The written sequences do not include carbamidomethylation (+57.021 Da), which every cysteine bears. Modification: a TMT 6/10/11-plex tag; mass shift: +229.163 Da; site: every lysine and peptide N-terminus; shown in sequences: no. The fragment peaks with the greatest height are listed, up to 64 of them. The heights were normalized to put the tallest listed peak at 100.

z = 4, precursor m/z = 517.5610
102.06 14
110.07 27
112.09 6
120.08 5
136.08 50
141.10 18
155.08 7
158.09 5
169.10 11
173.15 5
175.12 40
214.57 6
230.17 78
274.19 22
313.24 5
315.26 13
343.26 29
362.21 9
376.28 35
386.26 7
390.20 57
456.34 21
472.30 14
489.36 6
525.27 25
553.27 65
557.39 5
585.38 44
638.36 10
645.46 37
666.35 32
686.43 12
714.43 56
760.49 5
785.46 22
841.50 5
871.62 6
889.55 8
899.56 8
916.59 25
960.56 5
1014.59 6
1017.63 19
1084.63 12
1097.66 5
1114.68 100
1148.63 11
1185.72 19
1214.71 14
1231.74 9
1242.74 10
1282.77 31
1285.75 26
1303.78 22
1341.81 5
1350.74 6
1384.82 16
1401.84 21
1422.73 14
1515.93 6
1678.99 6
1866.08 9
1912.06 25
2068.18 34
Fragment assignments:
102.06,imm. E
112.09,imm. R-NH3
158.09,y1-NH3
175.12,y1
230.17,tag ion
274.19,y2
315.26,a1
343.26,b1
456.34,b2
472.30,y6-NH3++
557.39,a3
585.38,b3
686.43,a4
714.43,b4
785.46,b5
841.50,internal PGIKSE
1017.63,y7
1097.66,y8-NH3
1114.68,y8
1185.72,y9
1282.77,y10
Ranking:
* IIEEAPAPGIKSEVR	almost certain, 99%
Chemical formula: C87[13C]8H161N21[15N]2O27; Precursor error: +0.4 ppm; Explained intensity: 44%; Protein match: Methylcrotonoyl-CoA carboxylase subunit alpha, mitochondrial (MCCC1, Q96RQ3); Protein positions: 285-299

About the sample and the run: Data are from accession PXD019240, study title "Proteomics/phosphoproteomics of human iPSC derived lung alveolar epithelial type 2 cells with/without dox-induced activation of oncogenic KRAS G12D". The origin of the sample is Homo sapiens. Sample conditions: strain: iPSC line with NKX2-1 GFP and SFTPC tdTomato reporters; material: iPSC-derived alveolar epithelial type 2 cells; genotype: doxycycline-inducible KRAS G12D in AAVS1; extract: whole proteome; tmt mix: doxycycline vs vehicle. Protease for the digest: trypsin. Acquired on Q Exactive HF-X. The software merged each recognised isotope cluster into one peak at charge 1.